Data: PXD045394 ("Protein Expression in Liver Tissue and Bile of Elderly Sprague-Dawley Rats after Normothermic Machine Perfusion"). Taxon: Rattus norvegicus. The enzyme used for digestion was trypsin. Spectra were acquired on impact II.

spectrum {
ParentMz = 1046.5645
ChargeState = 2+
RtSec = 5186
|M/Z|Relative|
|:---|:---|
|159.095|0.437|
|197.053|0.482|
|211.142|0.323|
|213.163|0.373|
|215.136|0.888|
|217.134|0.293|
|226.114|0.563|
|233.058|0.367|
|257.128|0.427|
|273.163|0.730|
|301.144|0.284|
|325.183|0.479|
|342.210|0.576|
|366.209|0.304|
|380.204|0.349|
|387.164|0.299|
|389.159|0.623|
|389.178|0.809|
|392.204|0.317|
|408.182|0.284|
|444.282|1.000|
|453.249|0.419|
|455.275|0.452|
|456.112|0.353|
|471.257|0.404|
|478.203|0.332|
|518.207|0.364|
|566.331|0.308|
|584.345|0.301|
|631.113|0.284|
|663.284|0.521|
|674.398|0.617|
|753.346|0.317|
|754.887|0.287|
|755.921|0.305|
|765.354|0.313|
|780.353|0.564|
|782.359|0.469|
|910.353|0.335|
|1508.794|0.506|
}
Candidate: TLGAQLPQYYEVLTAPISK, probability 0.60
Observed mass: 2091.114 Da
Peak annotations: b2 215.136, b4-18 325.183, y4 444.282, b5-18 453.249, b5 471.257, b6-18 566.331, b6 584.345, internal PQYYEV 780.353, y13 1508.794